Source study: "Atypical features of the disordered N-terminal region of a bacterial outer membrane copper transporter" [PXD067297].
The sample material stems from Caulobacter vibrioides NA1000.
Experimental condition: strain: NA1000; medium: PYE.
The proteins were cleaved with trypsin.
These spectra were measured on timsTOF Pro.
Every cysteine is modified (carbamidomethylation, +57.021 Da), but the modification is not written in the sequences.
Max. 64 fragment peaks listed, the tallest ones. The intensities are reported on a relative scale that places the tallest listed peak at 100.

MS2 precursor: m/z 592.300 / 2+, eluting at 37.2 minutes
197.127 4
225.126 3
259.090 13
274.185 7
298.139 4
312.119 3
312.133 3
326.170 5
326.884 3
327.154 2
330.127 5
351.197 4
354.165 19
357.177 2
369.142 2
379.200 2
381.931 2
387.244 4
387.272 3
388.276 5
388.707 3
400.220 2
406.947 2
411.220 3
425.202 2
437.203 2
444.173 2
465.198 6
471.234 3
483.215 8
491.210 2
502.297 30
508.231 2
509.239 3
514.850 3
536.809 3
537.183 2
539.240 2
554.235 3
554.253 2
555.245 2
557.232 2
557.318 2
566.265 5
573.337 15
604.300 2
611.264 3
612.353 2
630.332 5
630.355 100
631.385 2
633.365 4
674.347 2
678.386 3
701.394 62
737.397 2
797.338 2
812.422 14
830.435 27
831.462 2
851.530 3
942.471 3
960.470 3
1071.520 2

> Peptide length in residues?
11 amino acid residues.

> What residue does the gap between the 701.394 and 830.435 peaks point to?
The gap is 129.041, which matches glutamate (E), residue mass 129.043.

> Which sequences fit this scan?
(-17.03)-QLEEAGADIVR
Conf.: near certain

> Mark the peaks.
y6 at 630.355; y7 at 701.394; y4 at 502.297; y8 at 830.435; b3 at 354.165; y5 at 573.337; y8-H2O at 812.422; internal EE at 259.090; b4 at 483.215; y2 at 274.185; b4-H2O at 465.198; a3 at 326.170; internal EEA at 330.127; a2 at 197.127; y7 2+ at 351.197; b2 at 225.126; b6 at 611.264; y9-H2O 2+ at 471.234; y9-NH3 at 942.471; internal EEA-H2O at 312.119; y3 at 387.272; internal GADI at 357.177; b5 at 554.253; b8 at 797.338; y6-H2O at 612.353